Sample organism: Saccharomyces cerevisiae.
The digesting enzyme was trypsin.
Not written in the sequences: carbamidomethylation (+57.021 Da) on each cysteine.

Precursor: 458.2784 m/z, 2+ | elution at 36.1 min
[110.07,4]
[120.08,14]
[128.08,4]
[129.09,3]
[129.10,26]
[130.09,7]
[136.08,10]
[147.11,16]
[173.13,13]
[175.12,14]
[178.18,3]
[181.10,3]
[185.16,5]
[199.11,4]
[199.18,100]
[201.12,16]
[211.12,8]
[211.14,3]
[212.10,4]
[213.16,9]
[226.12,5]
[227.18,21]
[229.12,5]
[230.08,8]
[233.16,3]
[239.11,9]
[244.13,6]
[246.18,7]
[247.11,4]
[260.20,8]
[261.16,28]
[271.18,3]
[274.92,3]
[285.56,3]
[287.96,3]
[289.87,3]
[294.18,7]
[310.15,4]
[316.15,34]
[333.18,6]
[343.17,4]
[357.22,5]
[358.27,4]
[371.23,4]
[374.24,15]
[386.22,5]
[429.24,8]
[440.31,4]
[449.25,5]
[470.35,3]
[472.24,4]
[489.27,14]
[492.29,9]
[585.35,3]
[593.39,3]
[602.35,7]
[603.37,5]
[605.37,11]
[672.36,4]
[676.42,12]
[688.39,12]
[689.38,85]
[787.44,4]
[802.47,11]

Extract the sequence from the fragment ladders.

The neutral mass is 914.542 Da for the 2+ precursor at m/z 458.2784.

y ladder from the C-terminus, baseline water + proton = 19.018:
y1 147.11: +128.09 = K
y2 261.16: +114.05 = N
y3 374.24: +113.08 = L/I
y4 489.27: +115.03 = D
y5 602.35: +113.08 = L/I
y6 689.38: +87.03 = S
y7 802.47: +113.09 = L/I
How far from the last y ion to MH+? 113.08 = L/I

Calculated mass 914.544 Da; matched peptide LISLDLNK. These steps cannot tell L from I.

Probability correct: 0.99
Fragment ions: 199.18 is a2, 689.38 is y6, 316.15 is int(SLD), 261.16 is y2, 129.10 is y1-H2O, 227.18 is b2, 201.12 is int(IS), 147.11 is y1, 374.24 is y3, 489.27 is y4, 173.13 is int(IS-CO), 802.47 is y7, 429.24 is int(ISLD), 130.09 is y1-NH3, 602.35 is y5, 244.13 is y2-NH3, 229.12 is int(LD), 357.22 is y3-NH3, 472.24 is y4-NH3